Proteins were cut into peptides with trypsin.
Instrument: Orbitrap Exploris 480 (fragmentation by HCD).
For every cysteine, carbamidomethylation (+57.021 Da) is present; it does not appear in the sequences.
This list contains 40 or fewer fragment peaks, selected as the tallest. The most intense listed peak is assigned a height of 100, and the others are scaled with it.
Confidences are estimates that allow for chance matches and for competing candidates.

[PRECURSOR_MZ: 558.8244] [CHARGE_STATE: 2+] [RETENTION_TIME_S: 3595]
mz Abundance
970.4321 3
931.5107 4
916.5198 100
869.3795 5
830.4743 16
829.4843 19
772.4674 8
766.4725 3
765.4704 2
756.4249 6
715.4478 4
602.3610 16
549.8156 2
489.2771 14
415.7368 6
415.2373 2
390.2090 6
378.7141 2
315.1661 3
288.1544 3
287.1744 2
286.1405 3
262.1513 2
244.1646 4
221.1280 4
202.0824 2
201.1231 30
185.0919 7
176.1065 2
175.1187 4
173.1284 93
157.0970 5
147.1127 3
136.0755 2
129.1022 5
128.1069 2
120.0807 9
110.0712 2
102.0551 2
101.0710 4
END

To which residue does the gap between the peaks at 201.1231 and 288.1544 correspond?
The difference is 87.0313, which corresponds to serine (S), residue mass 87.0320.

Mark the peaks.
175.12,y1
262.15,y2
390.21,y3
489.28,y4
602.36,y5
715.45,y6
772.47,y7
829.48,y8
916.52,y9
201.12,b2
288.15,b3
173.13,a2
549.82,precursor-H2O++
202.08,int. SGG
315.17,int. VQS
101.07,imm Q

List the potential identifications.
TVSGGLLVQSR, probability 99%

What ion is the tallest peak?
The identity of the m/z 916.5198 peak is y9: the last 9 residues (SGGLLVQSR), charge 1+.

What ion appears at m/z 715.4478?
Peak m/z 715.4478 -> y6: the last 6 residues (LLVQSR), charge 1+.